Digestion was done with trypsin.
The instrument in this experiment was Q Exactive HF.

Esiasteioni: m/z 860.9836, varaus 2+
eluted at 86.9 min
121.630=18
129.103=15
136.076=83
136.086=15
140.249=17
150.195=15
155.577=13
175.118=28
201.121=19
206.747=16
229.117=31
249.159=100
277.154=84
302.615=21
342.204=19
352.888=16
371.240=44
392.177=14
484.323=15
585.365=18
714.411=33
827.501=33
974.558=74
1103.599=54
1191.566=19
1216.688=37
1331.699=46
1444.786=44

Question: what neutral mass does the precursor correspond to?
Subtract 1.00728 from the m/z and multiply the result by 2: 1719.953 Da.

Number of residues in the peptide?
The peptide has 14 residues.

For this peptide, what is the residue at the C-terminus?
It is arginine (R).

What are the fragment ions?
136.076 = Imm-Y, 175.118 = y1, 201.121 = int. ID-CO, 229.117 = int. ID, 249.159 = a2, 277.154 = b2, 342.204 = int. IDL, 371.240 = y3, 392.177 = int. YID, 484.323 = y4, 585.365 = y5, 714.411 = y6, 827.501 = y7, 974.558 = y8, 1103.599 = y9, 1216.688 = y10, 1331.699 = y11, 1444.786 = y12

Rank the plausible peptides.
IYIDLEFLETLPVR
Probability: 99%
Other possibilities: none in contention